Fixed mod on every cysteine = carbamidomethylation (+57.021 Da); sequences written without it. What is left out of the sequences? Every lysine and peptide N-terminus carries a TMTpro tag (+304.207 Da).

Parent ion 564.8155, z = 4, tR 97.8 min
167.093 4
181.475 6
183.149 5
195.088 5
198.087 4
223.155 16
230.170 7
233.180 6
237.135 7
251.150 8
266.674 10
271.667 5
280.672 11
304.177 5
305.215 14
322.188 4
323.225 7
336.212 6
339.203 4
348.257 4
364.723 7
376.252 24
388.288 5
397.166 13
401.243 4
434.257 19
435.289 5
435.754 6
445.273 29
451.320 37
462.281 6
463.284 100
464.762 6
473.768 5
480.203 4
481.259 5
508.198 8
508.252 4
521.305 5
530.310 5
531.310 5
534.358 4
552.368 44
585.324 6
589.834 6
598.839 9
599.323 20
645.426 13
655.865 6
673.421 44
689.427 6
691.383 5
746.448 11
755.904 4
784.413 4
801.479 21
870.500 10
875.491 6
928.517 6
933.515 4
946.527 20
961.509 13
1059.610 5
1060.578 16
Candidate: ASPLQCVHIAEGHTK
Confidence in the match: 99%
Also possible: none
Modified residues: only the fixed ones
Chemical formula: C86[13C]14H164N24[15N]4O28S
Mass error: -0.6 ppm
Explained intensity: 79%
Backbone bonds with an ion: 13 of 14
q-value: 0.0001
Organism: Mus musculus
Annotated peaks:
167.093 4 GH-28 internal
181.475 6 ?
183.149 5 ?
195.088 5 GH internal
198.087 4 ?
223.155 16 HI-28 internal
230.170 7 ?
233.180 6 ?
237.135 7 VH internal
251.150 8 HI internal
266.674 10 ?
271.667 5 ?
280.672 11 ?
304.177 5 ?
305.215 14 whole tag
322.188 4 HIA internal
323.225 7 ?
336.212 6 y3-18(2+)
339.203 4 PLQ internal
348.257 4 a1
364.723 7 y4-18(2+)
376.252 24 b1
388.288 5 ?
397.166 13 CVH internal
401.243 4 ?
434.257 19 ?
435.289 5 a2
435.754 6 ?
445.273 29 b2-18
451.320 37 y1
462.281 6 ?
463.284 100 b2
464.762 6 y6-18(2+)
473.768 5 y6(2+)
480.203 4 ?
481.259 5 ?
508.198 8 ?
508.252 4 ?
521.305 5 y7-18(2+)
530.310 5 y7(2+)
531.310 5 ?
534.358 4 y2-18
552.368 44 y2
585.324 6 ?
589.834 6 y8-18(2+)
598.839 9 y8(2+)
599.323 20 b8(2+)
645.426 13 a4
655.865 6 b9(2+)
673.421 44 b4
689.427 6 y3
691.383 5 b10(2+)
746.448 11 y4
755.904 4 b11(2+)
784.413 4 b12(2+)
801.479 21 b5
870.500 10 ?
875.491 6 y5
928.517 6 y6-18
933.515 4 a6
946.527 20 y6
961.509 13 b6
1059.610 5 y7
1060.578 16 b7

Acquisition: Species in the dataset: Homo sapiens and Mus musculus. Digestion was done with trypsin. Spectra were recorded on Orbitrap Eclipse using HCD fragmentation.